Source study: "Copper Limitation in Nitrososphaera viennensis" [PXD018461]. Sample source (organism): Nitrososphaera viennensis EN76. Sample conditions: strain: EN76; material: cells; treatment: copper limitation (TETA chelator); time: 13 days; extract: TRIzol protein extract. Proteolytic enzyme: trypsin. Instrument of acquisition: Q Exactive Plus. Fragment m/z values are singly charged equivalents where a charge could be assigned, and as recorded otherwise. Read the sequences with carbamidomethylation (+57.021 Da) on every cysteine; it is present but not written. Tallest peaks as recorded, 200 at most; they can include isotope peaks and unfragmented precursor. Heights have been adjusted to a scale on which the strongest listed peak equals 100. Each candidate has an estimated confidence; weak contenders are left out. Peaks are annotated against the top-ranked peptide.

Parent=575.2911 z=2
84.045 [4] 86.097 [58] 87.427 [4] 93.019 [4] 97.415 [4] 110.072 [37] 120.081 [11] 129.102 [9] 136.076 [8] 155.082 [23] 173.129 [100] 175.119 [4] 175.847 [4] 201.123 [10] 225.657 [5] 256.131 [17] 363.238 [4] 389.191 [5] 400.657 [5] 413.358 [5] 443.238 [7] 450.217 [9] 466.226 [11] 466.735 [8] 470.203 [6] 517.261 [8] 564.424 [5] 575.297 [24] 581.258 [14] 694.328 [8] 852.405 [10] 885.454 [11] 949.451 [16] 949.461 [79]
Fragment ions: 173.129 is a2 | 949.461 is y9 | 86.097 is immonium L/I | 575.297 is precursor++ | 155.082 is PG internal | 256.131 is PGT internal | 581.258 is y5 | 466.226 is y9-H2O++ | 852.405 is y8 | 201.123 is b2 | 450.217 is y4 | 694.328 is y6 | 389.191 is y7-H2O++ | 175.119 is y1
Proposed peptides: {"SLPGTLMGM[Oxidation]AR": "90%", "SLPGTLM[Oxidation]GMAR": "10%"}
Modifications: oxidation on M9 | Molecular formula: C47H84N14O15S2 | Monoisotopic mass: 1148.5682 Da | Precursor error: -0.5 ppm | Protein match: Dihydroxy-acid dehydratase (ilvD, A0A060HN71) | Position in protein: 124-134 | Organism: Nitrososphaera viennensis | Stretches of unproven order: S1-L2, G4-T5, G8-A10